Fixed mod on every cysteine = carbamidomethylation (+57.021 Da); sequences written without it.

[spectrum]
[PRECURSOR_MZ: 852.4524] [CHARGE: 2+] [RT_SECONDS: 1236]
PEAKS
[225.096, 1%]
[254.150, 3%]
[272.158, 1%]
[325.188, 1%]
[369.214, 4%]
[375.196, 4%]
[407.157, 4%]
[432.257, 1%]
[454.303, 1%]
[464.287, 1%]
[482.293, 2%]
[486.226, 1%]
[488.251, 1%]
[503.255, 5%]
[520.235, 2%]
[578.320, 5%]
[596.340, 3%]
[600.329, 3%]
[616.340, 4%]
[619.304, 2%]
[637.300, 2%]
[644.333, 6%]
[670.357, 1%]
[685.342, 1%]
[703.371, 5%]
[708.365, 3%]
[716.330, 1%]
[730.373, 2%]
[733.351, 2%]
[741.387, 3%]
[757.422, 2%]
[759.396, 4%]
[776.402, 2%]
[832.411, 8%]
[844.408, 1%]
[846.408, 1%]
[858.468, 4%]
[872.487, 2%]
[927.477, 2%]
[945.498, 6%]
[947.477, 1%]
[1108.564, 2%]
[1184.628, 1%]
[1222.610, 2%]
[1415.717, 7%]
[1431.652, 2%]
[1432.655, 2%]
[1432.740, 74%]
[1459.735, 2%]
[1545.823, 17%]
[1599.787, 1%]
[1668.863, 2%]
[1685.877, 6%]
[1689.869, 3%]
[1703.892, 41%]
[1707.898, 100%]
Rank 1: ASLPINYIESLQNNK
ID confidence: 99%
PTMs: none
Precursor error: +0.7 ppm
Bond coverage: 11 of 14
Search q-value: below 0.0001
Protein: GPI transamidase component GPI17 (GPI17, Q04080)
Location: 35-49
Observed mass: 1702.890 Da
Labelled peaks: 375.196 y3, 503.255 y4, 616.340 y5, 703.371 y6, 832.411 y7, 945.498 y8, 1108.564 y9, 1222.610 y10, 1432.740 y12, 1545.823 y13, 272.158 b3, 369.214 b4, 482.293 b5, 596.340 b6, 759.396 b7, 872.487 b8, 486.226 y4-NH3, 927.477 y8-H2O, 1415.717 y12-NH3, 708.365 y12-NH3++, 254.150 b3-H2O, 464.287 b5-H2O, 578.320 b6-H2O, 741.387 b7-H2O, 1184.628 b11-NH3, 454.303 a5, 1703.892 precursor, 325.188 internal PIN, 488.251 internal PINY, 730.373 internal PINYIE

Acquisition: This one is from Saccharomyces cerevisiae. Conditions of this sample: strain: BY4741; material: isolated vacuoles; genotype: vps35 deletion; time: stationary phase. Proteolysis was carried out with trypsin. These spectra were measured on timsTOF Pro.